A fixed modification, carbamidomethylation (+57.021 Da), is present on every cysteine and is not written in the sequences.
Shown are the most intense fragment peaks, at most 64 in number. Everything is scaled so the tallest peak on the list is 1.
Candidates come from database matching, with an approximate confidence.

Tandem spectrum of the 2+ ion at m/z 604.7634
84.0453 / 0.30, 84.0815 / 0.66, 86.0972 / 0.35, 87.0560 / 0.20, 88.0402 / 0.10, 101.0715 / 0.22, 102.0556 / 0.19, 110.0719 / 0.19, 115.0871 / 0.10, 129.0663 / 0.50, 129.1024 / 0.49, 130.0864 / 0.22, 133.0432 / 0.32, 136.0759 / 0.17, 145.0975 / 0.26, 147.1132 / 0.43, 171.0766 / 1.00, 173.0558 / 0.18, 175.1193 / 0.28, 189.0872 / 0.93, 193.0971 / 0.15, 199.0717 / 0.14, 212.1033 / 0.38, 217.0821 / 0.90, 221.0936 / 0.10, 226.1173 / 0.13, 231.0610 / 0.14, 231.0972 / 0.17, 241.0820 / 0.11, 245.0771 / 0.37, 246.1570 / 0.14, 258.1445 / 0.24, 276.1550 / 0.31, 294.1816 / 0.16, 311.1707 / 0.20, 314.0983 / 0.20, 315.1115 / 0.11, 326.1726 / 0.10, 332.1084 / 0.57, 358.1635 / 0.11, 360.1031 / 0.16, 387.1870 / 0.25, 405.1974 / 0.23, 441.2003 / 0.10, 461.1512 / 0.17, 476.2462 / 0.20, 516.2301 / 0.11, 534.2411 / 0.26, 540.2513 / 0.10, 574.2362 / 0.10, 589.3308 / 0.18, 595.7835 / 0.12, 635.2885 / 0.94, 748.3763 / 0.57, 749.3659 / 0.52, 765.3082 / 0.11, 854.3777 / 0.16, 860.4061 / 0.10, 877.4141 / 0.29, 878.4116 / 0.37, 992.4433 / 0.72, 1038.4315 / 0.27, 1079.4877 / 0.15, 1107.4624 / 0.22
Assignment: TDDELTEEEK
Confidence: 99%
Elemental formula: C48H77N11O25
Share of listed intensity explained: 60%
Cleavages seen: 9 of 9
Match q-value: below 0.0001
Measured neutral mass: 1207.512 Da
Labelled peaks: immonium E-H2O (84.05); immonium K-NH3 (84.08); immonium L/I (86.10); immonium D (88.04); immonium E (102.06); y1-H2O (129.10); y1-NH3 (130.09); y1 (147.11); a2 (189.09); b2-H2O (199.07); b2 (217.08); internal DD (231.06); internal TE (231.10); internal DE (245.08); y2-H2O (258.14); y2 (276.16); b3-H2O (314.10); b3 (332.11); internal DEL (358.16); internal DDE (360.10); y3-H2O (387.19); y3 (405.20); b4 (461.15); y4-H2O (516.23); y4 (534.24); b5 (574.24); y5 (635.29); y6 (748.38); y7 (877.41); y8 (992.44); y9 (1107.46)
Apparently also in the isolation window: ATCECITEAR, 2+, precursor 605.76. Ions: y1 (175.12); y2 (246.16); y4 (476.25); y5 (589.33); y6 (749.37); y8 (1038.43)

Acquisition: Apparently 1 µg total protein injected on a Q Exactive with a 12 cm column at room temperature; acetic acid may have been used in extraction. Protease used: trypsin. The method of fragmentation was HCD.